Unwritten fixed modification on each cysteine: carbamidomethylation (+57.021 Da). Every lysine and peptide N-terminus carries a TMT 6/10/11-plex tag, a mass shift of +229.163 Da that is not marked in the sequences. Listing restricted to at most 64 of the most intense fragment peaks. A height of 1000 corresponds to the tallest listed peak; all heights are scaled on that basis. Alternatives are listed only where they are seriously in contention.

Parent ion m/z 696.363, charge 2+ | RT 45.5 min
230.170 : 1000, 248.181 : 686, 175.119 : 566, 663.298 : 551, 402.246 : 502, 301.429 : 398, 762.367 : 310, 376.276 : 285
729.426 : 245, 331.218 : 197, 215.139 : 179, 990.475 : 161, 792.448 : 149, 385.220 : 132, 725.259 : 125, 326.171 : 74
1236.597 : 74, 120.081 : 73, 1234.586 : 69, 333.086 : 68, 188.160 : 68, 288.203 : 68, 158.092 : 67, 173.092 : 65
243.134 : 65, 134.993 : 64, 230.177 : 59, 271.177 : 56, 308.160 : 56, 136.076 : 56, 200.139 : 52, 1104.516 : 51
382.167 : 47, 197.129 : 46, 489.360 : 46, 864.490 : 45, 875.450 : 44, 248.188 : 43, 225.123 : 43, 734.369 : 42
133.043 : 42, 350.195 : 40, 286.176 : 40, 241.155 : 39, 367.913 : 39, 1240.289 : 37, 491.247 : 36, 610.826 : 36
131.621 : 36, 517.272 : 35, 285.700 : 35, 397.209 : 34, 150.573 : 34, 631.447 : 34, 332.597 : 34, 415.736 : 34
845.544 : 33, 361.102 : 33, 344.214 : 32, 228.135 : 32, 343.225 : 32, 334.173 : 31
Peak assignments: 175.12 -> y1 +R, 288.20 -> y2 +L, 402.25 -> y3 +N, 517.27 -> y4 +D, 729.43 -> y6 +VL, 331.22 -> b1 +T, 491.25 -> b2 +C, 663.30 -> b4 +GD, 762.37 -> b5 +V, 875.45 -> b6 +L, 990.48 -> b7 +D, 1104.52 -> b8 +N, 158.09 -> y1-NH3, 271.18 -> y2-NH3, 385.22 -> y3-NH3, 734.37 -> a5, 333.09 -> internal CGD, 133.04 -> immonium C(cam), 230.17 -> cleaved tag
Possible identities:
- TCGDVLDNLR, very strong, 99%
Theoretical neutral mass: 1390.7078 Da; Explained intensity: 54%; Cleavages seen: 8 of 9; Protein: Spermine synthase (Sms, P97355); Residues: 236-245; Organism: Mus musculus; Neutral mass: 1390.711 Da; Residues whose order the peaks leave open: G3-D4

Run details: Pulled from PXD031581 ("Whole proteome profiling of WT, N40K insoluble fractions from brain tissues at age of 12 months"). The sample derives from Mus musculus. Sample conditions: run type: fraction series; material: hippocampus; time: 12 months of age; extract: RIPA-insoluble fraction (8 M urea, 2% SDS); tmt mix: wild type and N40K transgenic; fraction: 35. Digestion: trypsin. Note that the data were acquired on Q Exactive HF with HCD fragmentation.